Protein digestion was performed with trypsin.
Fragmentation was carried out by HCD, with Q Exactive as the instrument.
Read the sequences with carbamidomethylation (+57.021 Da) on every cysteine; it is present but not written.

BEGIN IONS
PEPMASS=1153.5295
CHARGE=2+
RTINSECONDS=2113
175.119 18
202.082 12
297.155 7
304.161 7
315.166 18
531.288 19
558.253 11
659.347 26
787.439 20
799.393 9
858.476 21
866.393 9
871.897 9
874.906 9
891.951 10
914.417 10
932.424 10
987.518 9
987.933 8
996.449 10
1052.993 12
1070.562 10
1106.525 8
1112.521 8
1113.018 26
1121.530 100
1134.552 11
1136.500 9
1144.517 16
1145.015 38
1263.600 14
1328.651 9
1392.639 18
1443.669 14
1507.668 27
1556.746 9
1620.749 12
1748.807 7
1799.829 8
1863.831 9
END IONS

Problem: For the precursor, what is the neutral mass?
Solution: A neutral mass of 2305.044 Da follows from (m/z − 1.00728) × 2.

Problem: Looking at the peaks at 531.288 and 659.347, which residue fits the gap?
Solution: The interval measures 128.059 and matches glutamine (Q), residue mass 128.059.

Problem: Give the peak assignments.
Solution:
y1 175.119
y2 304.161
y4 531.288
y5 659.347
y6 787.439
y7 858.476
y8 987.518
y9 1134.552
y10 1263.600
y11 1392.639
y12 1507.668
y13 1620.749
y14 1748.807
y14^2+ 874.906
y15 1863.831
y15^2+ 932.424
y16^2+ 996.449
y17^2+ 1052.993
b2 202.082
b3 315.166
b5 558.253
b7 799.393
b8 914.417
y9-CH4SO 1070.562
y12-CH4SO 1443.669
y13-CH4SO 1556.746
y14-NH3^2+ 866.393
y15-CH4SO 1799.829
y16-NH3^2+ 987.933
b3-H2O 297.155
prec-CH4SO^2+ 1121.530
prec-H2O^2+ 1144.517
prec-NH3^2+ 1145.015

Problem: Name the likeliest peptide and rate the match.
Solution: NSLQDQLDEEM[+15.9949]EAKQNLER (0.99)

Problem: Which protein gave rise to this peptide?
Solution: Myosin-11 (MYH11, P35749), residues 1346 to 1364.

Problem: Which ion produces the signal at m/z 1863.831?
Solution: Assignment for m/z 1863.831: y15, i.e. the last 15 residues (DQLDEEMEAKQNLER), charge 1+.

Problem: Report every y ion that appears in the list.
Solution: y1, y2, y4, y5, y6, y7, y8, y9, y10, y11, y12, y13, y14, y15, y16 and y17.